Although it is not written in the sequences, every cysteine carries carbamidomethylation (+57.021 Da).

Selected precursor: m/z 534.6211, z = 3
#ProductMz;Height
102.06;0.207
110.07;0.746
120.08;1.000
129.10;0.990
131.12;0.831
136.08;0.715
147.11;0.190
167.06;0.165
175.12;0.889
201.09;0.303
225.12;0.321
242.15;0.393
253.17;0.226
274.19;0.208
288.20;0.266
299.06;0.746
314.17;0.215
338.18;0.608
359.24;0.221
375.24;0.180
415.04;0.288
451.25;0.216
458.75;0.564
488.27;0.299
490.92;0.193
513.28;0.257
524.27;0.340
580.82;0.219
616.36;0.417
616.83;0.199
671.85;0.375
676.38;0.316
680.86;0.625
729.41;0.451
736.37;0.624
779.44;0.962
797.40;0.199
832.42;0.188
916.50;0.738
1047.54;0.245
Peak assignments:
mz,ion
102.06,imm(E)
110.07,imm(H)
136.08,imm(Y)
175.12,y_1+
201.09,int. EA
225.12,b_2-NH3+
242.15,b_2+
288.20,y_2+
314.17,int. EAL
359.24,y_3+
458.75,y_7++
524.27,y_8++
580.82,y_9++
671.85,y_11-H2O++
680.86,y_11++
736.37,y_12-NH3++
779.44,y_6+
916.50,y_7+
1047.54,y_8+
Top candidate: LQEALMHYKEAIR
Estimated confidence: confident
Modified residues: none | Elemental formula: C71H116N20O20S | Calculated mass: 1600.8395 Da | Share of listed intensity explained: 52% | Backbone bonds with an ion: 8 of 12 | Neutral mass: 1600.841 Da

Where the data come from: Material from Homo sapiens was analysed. Sample details: material: peripheral blood mononuclear cells; treatment: inflammatory stimulation plus dexamethasone; extract: nuclear proteins; method: Q Exactive LC-MS/MS. The proteins underwent trypsin digestion. Fragmented by HCD.